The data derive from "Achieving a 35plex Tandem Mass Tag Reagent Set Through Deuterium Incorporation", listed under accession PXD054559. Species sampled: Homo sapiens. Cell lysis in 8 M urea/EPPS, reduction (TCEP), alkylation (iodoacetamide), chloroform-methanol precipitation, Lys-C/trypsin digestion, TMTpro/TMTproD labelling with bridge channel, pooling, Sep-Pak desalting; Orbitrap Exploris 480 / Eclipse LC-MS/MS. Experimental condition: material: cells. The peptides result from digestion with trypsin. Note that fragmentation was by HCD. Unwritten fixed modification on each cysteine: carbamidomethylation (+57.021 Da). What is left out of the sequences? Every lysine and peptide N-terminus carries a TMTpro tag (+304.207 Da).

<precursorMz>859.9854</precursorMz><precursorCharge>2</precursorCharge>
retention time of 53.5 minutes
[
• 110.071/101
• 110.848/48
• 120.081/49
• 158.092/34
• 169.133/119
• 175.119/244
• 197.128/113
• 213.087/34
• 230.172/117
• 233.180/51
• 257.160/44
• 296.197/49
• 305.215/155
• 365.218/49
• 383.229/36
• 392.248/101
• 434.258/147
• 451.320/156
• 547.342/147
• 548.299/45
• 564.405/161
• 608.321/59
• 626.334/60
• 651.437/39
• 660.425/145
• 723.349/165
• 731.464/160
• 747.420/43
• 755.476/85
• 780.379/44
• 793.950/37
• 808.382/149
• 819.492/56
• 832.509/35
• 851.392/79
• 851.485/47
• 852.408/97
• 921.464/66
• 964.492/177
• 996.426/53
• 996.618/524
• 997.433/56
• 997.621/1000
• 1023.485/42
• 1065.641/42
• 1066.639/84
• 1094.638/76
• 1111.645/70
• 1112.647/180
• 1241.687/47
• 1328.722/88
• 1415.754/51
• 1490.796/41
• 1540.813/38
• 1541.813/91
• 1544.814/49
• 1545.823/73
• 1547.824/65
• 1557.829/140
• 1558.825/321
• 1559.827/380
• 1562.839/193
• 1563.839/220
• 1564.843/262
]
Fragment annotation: 175.12 -> y1 | 755.48 -> y7 | 996.62 -> y10 | 1111.65 -> y11 | 392.25 -> b1 | 608.32 -> b3 | 723.35 -> b4 | 964.49 -> b7 | 158.09 -> y1-NH3 | 257.16 -> y2-NH3 | 296.20 -> int(PVV) | 383.23 -> int(PVVS) | 305.22 -> tag ion
Top candidate: SSEN(+0.98)GALPVVSVVR, near certain, 99%
Modified residues: deamidation on N4; Chemical formula: C68[13C]7H128N18[15N]2O25; Theoretical neutral mass: 1717.9535 Da; Share of listed intensity explained: 23%; Protein match: Exosome complex component CSL4 (EXOSC1, Q9Y3B2); Order not shown by the fragments: S2-E3, G5-L7, P8-V13